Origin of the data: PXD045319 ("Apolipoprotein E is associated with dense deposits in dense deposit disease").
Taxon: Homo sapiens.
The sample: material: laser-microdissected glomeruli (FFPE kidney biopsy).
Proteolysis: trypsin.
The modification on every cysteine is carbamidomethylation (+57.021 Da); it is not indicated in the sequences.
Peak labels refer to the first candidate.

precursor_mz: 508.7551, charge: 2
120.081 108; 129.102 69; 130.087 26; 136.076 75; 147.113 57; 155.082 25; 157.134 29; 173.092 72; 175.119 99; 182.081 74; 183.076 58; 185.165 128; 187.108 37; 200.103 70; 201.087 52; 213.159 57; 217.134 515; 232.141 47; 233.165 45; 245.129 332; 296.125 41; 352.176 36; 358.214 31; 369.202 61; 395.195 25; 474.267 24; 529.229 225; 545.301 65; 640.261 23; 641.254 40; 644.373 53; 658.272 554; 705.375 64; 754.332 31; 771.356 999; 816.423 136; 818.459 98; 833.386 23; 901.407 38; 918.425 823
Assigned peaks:
a2 173.092
y1 175.119
b2-H2O 183.076
b2 201.087
y4 474.267
y5 545.301
y6 644.373
y8 816.423
Peptide call: AEGDVAALN[Deamidated]R
Reliability: 80%
Alternative assignments: other (confidence 20%)